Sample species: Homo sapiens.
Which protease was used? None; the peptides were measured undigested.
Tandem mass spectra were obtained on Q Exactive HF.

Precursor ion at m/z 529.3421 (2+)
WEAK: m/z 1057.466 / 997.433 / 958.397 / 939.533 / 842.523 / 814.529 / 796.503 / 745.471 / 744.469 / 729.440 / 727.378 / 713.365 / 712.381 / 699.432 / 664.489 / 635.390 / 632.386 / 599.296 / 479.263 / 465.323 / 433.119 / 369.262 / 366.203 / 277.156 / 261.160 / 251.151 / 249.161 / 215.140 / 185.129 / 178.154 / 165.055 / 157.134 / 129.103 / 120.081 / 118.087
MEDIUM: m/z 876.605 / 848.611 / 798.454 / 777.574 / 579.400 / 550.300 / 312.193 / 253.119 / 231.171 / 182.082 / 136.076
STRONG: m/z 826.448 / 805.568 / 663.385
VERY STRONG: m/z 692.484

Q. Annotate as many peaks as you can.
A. 136.076 [immonium Y] | 157.134 [int. LA-CO] | 182.082 [y1] | 185.129 [int. LA] | 253.119 [y2] | 366.203 [y3] | 369.262 [b3] | 579.400 [b5] | 664.489 [a6] | 692.484 [b6] | 777.574 [a7] | 805.568 [b7] | 848.611 [a8] | 876.605 [b8]

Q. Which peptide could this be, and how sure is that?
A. RVLPLLLAY (99%)